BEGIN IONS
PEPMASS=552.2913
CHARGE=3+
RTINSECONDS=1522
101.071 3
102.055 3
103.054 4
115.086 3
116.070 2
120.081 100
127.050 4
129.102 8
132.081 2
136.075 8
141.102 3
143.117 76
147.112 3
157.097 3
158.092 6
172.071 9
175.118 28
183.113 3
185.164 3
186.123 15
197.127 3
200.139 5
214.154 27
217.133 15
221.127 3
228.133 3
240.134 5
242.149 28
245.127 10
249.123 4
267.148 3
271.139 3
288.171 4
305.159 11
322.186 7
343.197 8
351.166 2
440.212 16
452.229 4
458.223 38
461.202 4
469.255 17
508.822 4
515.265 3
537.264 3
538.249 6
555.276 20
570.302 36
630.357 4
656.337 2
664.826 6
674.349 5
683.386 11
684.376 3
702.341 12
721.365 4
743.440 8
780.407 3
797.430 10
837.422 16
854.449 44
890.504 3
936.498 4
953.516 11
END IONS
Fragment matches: 175.118 [y1] | 322.186 [y2] | 469.255 [y3] | 570.302 [y4] | 683.386 [y5] | 797.430 [y6] | 854.449 [y7] | 953.516 [y8] | 242.149 [b2] | 343.197 [b3] | 458.223 [b4] | 555.276 [b5] | 702.341 [b6] | 158.092 [y1-NH3] | 305.159 [y2-NH3] | 452.229 [y3-NH3] | 780.407 [y6-NH3] | 837.422 [y7-NH3] | 936.498 [y8-NH3] | 440.212 [b4-H2O] | 537.264 [b5-H2O] | 143.117 [a1] | 214.154 [a2] | 674.349 [a6] | 129.102 [int VG-CO] | 157.097 [int VG] | 172.071 [int GN] | 200.139 [int NL-CO] | 217.133 [int PF-CO] | 221.127 [int TF-CO] | 228.133 [int NL] | 245.127 [int PF] | 249.123 [int TF] | 271.139 [int VGN] | 461.202 [int TDPF] | 120.081 [Imm-F]
Candidates: {"[Carbamidomethyl]-IATDPFVGNLTFFR": "favoured, 75%"}
Neutral mass: 1653.852 Da

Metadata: The peptides result from digestion with trypsin. Acquisition details: instrument Q Exactive HF, fragmentation HCD.